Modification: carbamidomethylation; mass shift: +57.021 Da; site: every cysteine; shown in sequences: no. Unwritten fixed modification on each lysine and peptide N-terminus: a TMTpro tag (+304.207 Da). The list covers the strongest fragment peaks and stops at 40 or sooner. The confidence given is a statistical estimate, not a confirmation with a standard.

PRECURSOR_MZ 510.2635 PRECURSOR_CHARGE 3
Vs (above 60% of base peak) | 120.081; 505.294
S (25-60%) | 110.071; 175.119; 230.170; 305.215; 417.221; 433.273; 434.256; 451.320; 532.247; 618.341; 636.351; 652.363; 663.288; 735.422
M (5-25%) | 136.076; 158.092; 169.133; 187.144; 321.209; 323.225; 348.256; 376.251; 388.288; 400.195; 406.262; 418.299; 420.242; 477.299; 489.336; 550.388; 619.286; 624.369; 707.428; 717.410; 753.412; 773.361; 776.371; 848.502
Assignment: EAFTIMDQNR
Probability correct: 0.70
Also possible: EAFTLMDQNR [0.25]
Leucine and isoleucine cannot be told apart here.
Neutral mass: 1527.769 Da
Assignments (first sequence):
120.08: imm F
158.09: y1-17
175.12: y1
305.22: whole tag
400.20: y3-17
406.26: a1
417.22: y3
434.26: b1
477.30: a2
505.29: b2
532.25: y4
624.37: a3
652.36: b3
663.29: y5
753.41: b4
776.37: y6

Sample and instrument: This one is from Homo sapiens. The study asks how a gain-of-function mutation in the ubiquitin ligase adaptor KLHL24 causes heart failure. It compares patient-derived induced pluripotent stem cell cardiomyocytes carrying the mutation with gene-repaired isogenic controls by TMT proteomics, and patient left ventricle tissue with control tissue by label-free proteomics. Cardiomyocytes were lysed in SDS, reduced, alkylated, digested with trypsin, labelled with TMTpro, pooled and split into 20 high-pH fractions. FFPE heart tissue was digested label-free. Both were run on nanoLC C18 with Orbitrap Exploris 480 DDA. Protein digestion was performed with trypsin. Data were collected with HCD fragmentation on Orbitrap Exploris 480.